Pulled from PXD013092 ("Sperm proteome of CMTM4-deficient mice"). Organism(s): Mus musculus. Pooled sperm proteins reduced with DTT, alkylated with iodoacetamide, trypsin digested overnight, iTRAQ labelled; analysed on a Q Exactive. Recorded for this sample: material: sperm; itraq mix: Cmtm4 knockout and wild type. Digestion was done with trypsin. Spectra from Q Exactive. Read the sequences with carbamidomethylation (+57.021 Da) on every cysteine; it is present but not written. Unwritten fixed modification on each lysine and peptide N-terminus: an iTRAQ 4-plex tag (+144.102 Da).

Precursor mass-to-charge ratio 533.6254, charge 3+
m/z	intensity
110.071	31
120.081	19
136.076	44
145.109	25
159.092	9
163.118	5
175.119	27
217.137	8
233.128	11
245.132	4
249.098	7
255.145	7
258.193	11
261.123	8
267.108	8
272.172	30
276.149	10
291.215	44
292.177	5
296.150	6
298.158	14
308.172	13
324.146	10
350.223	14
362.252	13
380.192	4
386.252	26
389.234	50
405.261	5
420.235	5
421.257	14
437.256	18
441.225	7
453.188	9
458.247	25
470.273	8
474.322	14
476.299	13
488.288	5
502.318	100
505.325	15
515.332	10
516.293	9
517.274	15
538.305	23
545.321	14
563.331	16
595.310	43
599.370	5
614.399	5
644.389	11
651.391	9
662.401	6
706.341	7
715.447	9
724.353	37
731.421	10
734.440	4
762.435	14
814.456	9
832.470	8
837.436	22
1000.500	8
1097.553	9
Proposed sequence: MLIPYIEHWPR
P(correct): 0.99
Calculated monoisotopic mass: 1597.8561 Da | Mass error: -1.1 ppm | Bond coverage: 10 of 10 | From protein: Ubiquinone biosynthesis protein COQ9, mitochondrial (Coq9, Q8K1Z0) | Precursor neutral mass: 1597.854 Da | Residues the ladder does not order: none
Labelled peaks: 110.071 = immonium H | 136.076 = immonium Y | 145.109 = whole tag | 159.092 = immonium W | 175.119 = y1 | 233.128 = int(PY-CO) | 249.098 = int(EH-H2O) | 255.145 = y2-NH3 | 261.123 = int(PY) | 267.108 = int(EH) | 272.172 = y2 | 276.149 = b1 | 296.150 = int(HW-CO) | 298.158 = y4^2 | 324.146 = int(HW) | 380.192 = int(IEH) | 389.234 = b2 | 441.225 = y3-NH3 | 453.188 = int(EHW) | 458.247 = y3 | 474.322 = a3 | 502.318 = b3 | 595.310 = y4 | 599.370 = b4 | 706.341 = y5-H2O | 724.353 = y5 | 734.440 = a5 | 762.435 = b5 | 837.436 = y6 | 1000.500 = y7 | 1097.553 = y8